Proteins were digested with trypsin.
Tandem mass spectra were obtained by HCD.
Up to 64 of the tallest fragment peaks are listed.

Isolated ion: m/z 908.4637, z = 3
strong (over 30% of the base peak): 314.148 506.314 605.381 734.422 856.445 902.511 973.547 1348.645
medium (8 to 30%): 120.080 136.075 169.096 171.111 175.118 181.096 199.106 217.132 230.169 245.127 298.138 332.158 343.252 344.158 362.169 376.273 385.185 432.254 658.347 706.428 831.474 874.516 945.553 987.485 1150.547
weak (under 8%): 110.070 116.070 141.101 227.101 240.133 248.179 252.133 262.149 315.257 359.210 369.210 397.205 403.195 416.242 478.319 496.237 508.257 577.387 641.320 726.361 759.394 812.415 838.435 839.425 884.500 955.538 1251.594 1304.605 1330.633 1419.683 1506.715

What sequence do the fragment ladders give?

Precursor record: m/z 908.4637 | charge 3+ | neutral mass 2722.369 Da.

Here is the y series, read from the C-terminus and starting from water plus a proton (19.018):
y1 175.118: +156.100 = R
y2 262.149: +87.031 = S
y4 432.254: +170.105 = a mass that would fit A + V, or G + L/I
y6 658.347: +226.093 = a mass that would fit E + P
y7 759.394: +101.047 = T
y8 856.445: +97.051 = P
y9 987.485: +131.040 = M
y10 1150.547: +163.062 = Y
y11 1251.594: +101.047 = T
y12 1348.645: +97.051 = P
y13 1419.683: +71.038 = A
y14 1506.715: +87.032 = S
Intact peptide (MH+) less the final y ion: 1216.66 = an unassigned stretch

b ions in order from the N-terminus, measured from a proton (1.007):
b1 343.252: +342.245 = L/I with the terminal +229.16
b2 506.314: +163.062 = Y
b3 605.381: +99.067 = V
b4 734.422: +129.041 = E
b5 831.474: +97.052 = P
b6 902.511: +71.037 = A
b7 973.547: +71.036 = A

Between the cleavages of b 973.547 and y 1506.715, by the precursor mass: 244.12 = a mass that would fit F + P, or L/I + M

Reading, N- to C-terminus: [TMT6plex]-LYVEPAA[gap 244.12]SAPTYMPT[gap 226.093][gap 170.105]SR (unresolved stretches are given as masses). L = Leu or Ile.

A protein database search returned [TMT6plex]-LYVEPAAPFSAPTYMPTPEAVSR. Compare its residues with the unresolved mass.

244.12: PF, 244.121 by calculation
226.093: PE, 226.095 by calculation
170.105: AV, 170.106 by calculation
Calculated mass 2722.388 Da; observed 2722.369 Da.

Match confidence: 99%
Peak annotations: F immonium 120.080 | Y immonium 136.075 | internal PA-CO 141.101 | internal PA 169.096 | internal AV 171.111 | y1 175.118 | internal PT-H2O 181.096 | internal PT 199.106 | internal PF-CO 217.132 | internal EP 227.101 | cleaved tag 230.169 | internal PAA 240.133 | internal PF 245.127 | y2 262.149 | internal EPA 298.138 | internal PFS-H2O 314.148 | a1 315.257 | internal PFS 332.158 | b1 343.252 | internal PTY-H2O 344.158 | internal PTY 362.169 | internal VEPA 397.205 | internal APFS 403.195 | y4 432.254 | a2 478.319 | internal PTPEA 496.237 | b2 506.314 | a3 577.387 | b3 605.381 | y6-NH3 641.320 | y6 658.347 | a4 706.428 | b4 734.422 | y7 759.394 | b5 831.474 | y8-H2O 838.435 | y8-NH3 839.425 | y8 856.445 | a6 874.516 | b6-H2O 884.500 | b6 902.511 | a7 945.553 | b7-H2O 955.538 | b7 973.547 | y9 987.485 | y10 1150.547 | y11 1251.594 | y12-H2O 1330.633 | y12 1348.645 | y13 1419.683 | y14 1506.715